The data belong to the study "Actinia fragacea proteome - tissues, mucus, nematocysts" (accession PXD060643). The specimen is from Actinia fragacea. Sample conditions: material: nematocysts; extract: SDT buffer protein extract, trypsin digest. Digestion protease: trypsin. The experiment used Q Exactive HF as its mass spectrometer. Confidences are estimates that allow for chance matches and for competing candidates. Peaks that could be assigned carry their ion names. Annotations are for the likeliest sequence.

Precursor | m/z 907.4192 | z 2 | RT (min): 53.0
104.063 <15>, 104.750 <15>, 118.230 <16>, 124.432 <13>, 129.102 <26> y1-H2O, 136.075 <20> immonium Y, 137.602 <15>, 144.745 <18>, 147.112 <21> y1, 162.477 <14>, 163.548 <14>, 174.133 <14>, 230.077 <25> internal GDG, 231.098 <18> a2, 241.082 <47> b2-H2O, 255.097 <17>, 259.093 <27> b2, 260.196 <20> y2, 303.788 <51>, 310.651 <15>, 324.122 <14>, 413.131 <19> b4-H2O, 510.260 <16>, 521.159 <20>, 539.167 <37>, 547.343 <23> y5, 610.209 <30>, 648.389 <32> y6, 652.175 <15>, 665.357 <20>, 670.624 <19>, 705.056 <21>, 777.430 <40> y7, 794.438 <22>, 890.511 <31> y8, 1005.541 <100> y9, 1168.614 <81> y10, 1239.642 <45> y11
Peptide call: EEGDGSAYDIETSSIIK [near certain]
Chemical formula: C76H120N18O33
Monoisotopic mass: 1812.8265 Da